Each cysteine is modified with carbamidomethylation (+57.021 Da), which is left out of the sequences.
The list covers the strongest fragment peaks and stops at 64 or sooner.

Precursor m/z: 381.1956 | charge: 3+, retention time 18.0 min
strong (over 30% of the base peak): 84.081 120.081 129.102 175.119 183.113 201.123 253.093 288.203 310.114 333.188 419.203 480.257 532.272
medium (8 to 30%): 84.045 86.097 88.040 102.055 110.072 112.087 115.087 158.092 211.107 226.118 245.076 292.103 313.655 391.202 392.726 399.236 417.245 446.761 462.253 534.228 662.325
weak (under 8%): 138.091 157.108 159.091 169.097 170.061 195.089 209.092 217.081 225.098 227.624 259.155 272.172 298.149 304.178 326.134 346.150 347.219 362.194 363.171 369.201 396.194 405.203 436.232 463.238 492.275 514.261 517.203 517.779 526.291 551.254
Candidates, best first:
- RFDDKFGTR (99%)
Molecular formula: C50H76N16O15
Calculated mass: 1140.5676 Da
Error: -2.3 ppm
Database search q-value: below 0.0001
Stretches of unproven order: R1-F2, G7-T8
Peak assignments: 175.119: y1, 333.188: y3, 480.257: y4, 362.194: y6^2, 304.178: b2, 419.203: b3, 534.228: b4, 662.325: b5, 405.203: b6^2, 157.108: y1-H2O, 158.092: y1-NH3, 517.203: b4-NH3, 396.194: b6-H2O^2, 84.081: imm. K-NH3, 88.040: imm. D, 112.087: imm. R-NH3, 120.081: imm. F

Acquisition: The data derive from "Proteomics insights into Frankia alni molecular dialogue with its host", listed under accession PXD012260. The sample originates from Frankia alni ACN14a. Recorded for this sample: strain: ACN14a. Digestion of the proteins employed trypsin. The instrument in this experiment was Q Exactive.